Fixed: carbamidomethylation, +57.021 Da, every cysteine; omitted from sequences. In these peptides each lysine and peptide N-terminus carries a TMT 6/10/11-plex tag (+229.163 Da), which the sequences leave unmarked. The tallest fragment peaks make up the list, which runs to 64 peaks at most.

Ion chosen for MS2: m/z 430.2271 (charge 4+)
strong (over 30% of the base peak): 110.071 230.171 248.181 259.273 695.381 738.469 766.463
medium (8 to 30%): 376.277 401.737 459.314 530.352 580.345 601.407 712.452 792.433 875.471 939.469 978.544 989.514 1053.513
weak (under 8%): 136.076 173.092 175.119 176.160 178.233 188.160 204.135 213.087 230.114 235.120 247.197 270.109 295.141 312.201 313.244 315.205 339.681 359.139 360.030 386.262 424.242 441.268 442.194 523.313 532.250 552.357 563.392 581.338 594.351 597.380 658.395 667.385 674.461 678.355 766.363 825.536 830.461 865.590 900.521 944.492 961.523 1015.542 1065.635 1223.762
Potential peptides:
- RGHDPM(ox)NAAM(ox)K (0.99)
Modified residues: oxidation on M6 and oxidation on M10 | Elemental formula: C65[13C]8H122N20[15N]2O21S2 | Theoretical neutral mass: 1716.8805 Da | Precursor error: -0.7 ppm | Explained intensity: 41% | Bonds covered: 7 of 10 | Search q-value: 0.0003 | Organism: Bacillus subtilis
Assignments: b4 (695.381), cleaved tag (230.171), imm. H (110.071), y1 (376.277), b7-64 (989.514), b5 (792.433), y2-64 (459.314), b6 (939.469), b7 (1053.513), y3-64 (530.352), b6-64 (875.471), a3 (552.357), y2 (523.313), a4 (667.385), b4-17^2 (339.681), b4-17 (678.355), y3 (594.351), PM(ox)N internal (359.139)

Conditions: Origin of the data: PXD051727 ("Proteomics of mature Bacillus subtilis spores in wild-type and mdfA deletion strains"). This one is from Bacillus subtilis PY79. Conditions of this sample: strain: PY79; material: mature spores; extract: high pH reversed-phase peptide fraction; fraction: 4. Proteins were cut into peptides with trypsin. Instrument | Orbitrap Fusion.